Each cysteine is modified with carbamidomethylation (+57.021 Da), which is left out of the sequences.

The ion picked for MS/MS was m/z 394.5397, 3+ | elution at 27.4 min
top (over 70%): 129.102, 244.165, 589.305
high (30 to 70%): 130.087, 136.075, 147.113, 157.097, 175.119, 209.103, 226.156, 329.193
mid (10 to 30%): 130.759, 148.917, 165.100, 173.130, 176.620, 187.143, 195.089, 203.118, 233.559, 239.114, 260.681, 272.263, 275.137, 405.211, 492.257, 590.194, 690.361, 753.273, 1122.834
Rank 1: SPVAHTPYPGR
Match probability: 0.99
Mods: none | Chemical formula: C53H80N16O15 | Calculated mass: 1180.5989 Da | Share of listed intensity explained: 38% | From protein: SnoaL-like domain-containing protein (Rmet_1763, Q1LMI4) | Organism: Cupriavidus metallidurans | Precursor neutral mass: 1180.597 Da | Order not fixed by the main ion series: S1-H5, P9-G10
Identified fragments: 175.119 -> y1 | 329.193 -> y3 | 165.100 -> y3^2 | 589.305 -> y5 | 492.257 -> b5 | 690.361 -> b7 | 405.211 -> y7-H2O^2 | 157.097 -> a2 | 136.075 -> Imm-Y

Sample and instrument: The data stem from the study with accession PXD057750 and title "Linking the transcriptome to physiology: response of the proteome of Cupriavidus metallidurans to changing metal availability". The sample was obtained from Cupriavidus metallidurans CH34. The sample: medium: Tris-buffered mineral salt medium with sodium gluconate. Protein cleavage by trypsin. Recorded with HCD fragmentation (instrument: Orbitrap Exploris 480).